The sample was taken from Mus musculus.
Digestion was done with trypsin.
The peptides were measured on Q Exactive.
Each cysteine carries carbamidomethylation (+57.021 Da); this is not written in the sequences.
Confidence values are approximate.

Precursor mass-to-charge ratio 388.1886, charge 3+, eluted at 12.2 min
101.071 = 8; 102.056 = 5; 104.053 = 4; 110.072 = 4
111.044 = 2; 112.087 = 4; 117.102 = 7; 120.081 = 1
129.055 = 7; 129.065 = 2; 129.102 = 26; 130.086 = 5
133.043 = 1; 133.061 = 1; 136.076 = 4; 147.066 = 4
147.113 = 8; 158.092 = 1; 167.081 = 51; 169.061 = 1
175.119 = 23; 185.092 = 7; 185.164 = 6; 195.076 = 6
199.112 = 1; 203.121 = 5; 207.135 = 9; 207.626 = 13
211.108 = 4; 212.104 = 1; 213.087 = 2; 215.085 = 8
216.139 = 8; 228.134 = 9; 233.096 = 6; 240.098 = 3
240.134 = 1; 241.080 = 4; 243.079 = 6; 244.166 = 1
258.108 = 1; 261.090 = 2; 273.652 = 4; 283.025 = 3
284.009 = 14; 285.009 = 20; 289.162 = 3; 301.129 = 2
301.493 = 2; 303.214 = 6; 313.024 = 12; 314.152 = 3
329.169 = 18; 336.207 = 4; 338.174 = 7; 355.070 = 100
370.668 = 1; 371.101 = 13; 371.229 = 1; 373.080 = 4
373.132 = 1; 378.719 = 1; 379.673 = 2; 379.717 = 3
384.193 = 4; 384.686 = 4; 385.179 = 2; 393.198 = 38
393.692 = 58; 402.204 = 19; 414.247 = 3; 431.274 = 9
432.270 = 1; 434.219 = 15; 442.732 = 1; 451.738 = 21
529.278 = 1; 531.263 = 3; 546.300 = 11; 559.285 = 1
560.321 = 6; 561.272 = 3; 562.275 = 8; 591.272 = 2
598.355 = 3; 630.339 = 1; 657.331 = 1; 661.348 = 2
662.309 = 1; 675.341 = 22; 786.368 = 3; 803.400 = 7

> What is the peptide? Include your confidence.
EMVQEDQKR
Confidence: firm, 99%
Lower-ranked matches: none

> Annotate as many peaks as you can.
y1 175.12; y2 303.21; y3 431.27; y3 2+ 216.14; y4 546.30; y4 2+ 273.65; y5 675.34; y5 2+ 338.17; y6 803.40; y6 2+ 402.20; y7 2+ 451.74; y7 3+ 301.49; b2 261.09; y1-NH3 158.09; y3-NH3 414.25; y3-NH3 2+ 207.63; y4-NH3 529.28; y5-H2O 657.33; y5-H2O 2+ 329.17; y6-NH3 786.37; y6-H2O 2+ 393.20; y6-NH3 2+ 393.69; y7-H2O 2+ 442.73; b2-H2O 243.08; a1 102.06; a2 233.10; immonium Q 101.07; immonium M 104.05; immonium R-NH3 112.09